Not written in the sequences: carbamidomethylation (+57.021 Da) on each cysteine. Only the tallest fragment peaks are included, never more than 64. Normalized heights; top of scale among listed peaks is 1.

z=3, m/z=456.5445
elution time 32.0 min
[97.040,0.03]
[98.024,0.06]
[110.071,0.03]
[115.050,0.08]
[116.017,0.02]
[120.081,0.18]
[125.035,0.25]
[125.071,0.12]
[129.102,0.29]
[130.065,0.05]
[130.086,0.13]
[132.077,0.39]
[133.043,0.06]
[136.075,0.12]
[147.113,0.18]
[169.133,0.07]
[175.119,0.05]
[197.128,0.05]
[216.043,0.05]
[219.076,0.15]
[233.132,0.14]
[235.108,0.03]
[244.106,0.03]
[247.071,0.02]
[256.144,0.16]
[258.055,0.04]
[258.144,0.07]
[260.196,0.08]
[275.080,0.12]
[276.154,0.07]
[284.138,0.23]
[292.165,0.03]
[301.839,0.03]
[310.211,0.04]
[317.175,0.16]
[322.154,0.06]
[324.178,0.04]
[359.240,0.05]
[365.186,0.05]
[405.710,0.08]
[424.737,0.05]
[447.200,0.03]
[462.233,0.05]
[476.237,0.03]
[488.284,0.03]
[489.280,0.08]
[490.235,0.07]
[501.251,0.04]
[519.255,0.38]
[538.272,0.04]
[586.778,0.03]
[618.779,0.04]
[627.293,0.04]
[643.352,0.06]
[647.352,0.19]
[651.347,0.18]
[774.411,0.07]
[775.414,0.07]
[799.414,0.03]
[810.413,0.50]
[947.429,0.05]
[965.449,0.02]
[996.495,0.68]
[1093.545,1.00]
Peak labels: y1+ +K at 147.113, y2+ +E at 276.154, y3+ +W at 462.233, y4+ +G at 519.255, y5+ +K at 647.352, y5++ at 324.178, y6+ +Y at 810.413, y6++ at 405.710, y7+ +W at 996.495, y8+ +P at 1093.545, y8+++ at 365.186, y9++ +C at 627.293, b2+ +NC at 275.080, y1-H2O+ at 129.102, y1-NH3+ at 130.086, y2-H2O+ at 258.144, y7-NH3++ at 490.235, y8-H2O++ at 538.272, y9-NH3++ at 618.779, b2-NH3+ at 258.055, int. GW at 244.106, int. PW-CO at 256.144, int. PW at 284.138, int. YK at 292.165, int. PWY at 447.200, imm(C(cam)) at 133.043, imm(Y) at 136.075
Peptide candidates:
1. NCPWYKGWEK, probability 99%
Mods: only the fixed ones; Calculated mass: 1366.6128 Da; Error: -0.9 ppm; Bonds covered: 9 of 9; Species: Sordaria macrospora; Order taken from the database: none

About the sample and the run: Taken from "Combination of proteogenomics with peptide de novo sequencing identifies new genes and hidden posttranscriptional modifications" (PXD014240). The biological material was derived from Sordaria macrospora. Experimental condition: strain: R19027 (wild type); genotype: wild type; genome: PRJNA391581; material: mycelium; time: 7 days; medium: BMM liquid medium; method: trypsin digestion, pH 8. Proteins were cut into peptides with trypsin.